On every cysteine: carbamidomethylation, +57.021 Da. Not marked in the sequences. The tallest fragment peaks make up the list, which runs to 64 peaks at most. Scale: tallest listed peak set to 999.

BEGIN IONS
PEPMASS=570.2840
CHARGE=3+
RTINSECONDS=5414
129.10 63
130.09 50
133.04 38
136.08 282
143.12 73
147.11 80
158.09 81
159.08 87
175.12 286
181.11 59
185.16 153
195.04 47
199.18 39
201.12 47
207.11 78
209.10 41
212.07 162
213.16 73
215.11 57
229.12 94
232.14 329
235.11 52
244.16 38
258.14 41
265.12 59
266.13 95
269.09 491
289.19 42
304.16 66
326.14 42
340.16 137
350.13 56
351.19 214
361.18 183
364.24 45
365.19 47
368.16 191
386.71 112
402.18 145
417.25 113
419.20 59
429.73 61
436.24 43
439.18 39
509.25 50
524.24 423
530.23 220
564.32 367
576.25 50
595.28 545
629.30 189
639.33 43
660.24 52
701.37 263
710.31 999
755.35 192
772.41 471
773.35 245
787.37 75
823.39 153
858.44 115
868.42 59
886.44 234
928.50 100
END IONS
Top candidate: TYHQVSGLIDAYEGR
Est. probability: 0.99
Other contenders: nothing close
Modifications: none | Monoisotopic mass: 1707.8216 Da | Precursor mass error: +5.0 ppm | Intensity explained: 56% | Bonds covered: 12 of 14 | Protein match: Putative phospholipase B-like 2 (F09B12.3, O62146) | Location: 180-194 | Taxon: Caenorhabditis elegans | Precursor neutral mass: 1707.830 Da
Annotated peaks:
- 175.12: y1
- 232.14: y2
- 361.18: y3
- 524.24: y4
- 595.28: y5
- 710.31: y6
- 823.39: y7
- 265.12: b2
- 402.18: b3
- 530.23: b4
- 629.30: b5
- 773.35: b7
- 886.44: b8
- 158.09: y1-NH3
- 215.11: y2-NH3
- 755.35: b7-H2O
- 868.42: b8-H2O
- 858.44: a8
- 201.12: internal ID-CO
- 207.11: internal AY-CO
- 229.12: internal ID
- 235.11: internal AY
- 258.14: internal SGL
- 266.13: internal HQ
- 350.13: internal DAY
- 365.19: internal HQV
- 136.08: imm. Y

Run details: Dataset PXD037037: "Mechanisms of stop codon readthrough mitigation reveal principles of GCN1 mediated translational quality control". Species in the dataset: Caenorhabditis elegans and Homo sapiens. The sample was digested using trypsin. Acquired on Q Exactive HF with HCD.